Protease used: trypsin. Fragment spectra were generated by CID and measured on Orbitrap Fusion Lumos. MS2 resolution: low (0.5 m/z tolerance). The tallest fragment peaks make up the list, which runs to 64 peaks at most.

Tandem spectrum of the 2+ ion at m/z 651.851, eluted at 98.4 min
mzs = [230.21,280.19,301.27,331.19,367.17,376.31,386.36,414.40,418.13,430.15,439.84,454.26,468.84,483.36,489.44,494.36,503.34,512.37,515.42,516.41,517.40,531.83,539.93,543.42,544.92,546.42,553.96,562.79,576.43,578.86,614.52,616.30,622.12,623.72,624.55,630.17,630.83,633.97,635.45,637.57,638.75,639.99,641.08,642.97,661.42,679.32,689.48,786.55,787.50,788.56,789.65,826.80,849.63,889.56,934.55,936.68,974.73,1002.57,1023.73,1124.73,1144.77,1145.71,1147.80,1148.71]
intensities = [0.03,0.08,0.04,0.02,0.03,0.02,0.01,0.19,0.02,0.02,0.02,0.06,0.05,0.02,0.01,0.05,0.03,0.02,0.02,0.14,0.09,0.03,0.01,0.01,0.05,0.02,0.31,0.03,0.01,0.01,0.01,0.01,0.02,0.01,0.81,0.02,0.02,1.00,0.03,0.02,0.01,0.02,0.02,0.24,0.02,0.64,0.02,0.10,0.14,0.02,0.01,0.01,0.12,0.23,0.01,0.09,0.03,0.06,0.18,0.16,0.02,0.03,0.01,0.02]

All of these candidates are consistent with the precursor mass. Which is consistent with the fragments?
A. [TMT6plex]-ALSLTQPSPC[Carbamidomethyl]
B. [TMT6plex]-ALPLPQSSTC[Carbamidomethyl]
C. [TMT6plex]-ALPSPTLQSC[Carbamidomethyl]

(B)
b and y ion matches: 7 for A, 13 for B and 5 for C.

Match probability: 0.99
Fragment assignments: y2 at 280.19 | y3 at 367.17 | y4 at 454.26 | y6 at 679.32 | y8 at 889.56 | y9 at 1002.57 | b1 at 301.27 | b2 at 414.40 | b4 at 624.55 | b6 at 849.63 | b7 at 936.68 | b8 at 1023.73 | b9 at 1124.73 | y6-H2O at 661.42 | b3-NH3 at 494.36 | p-H2O^2 at 642.97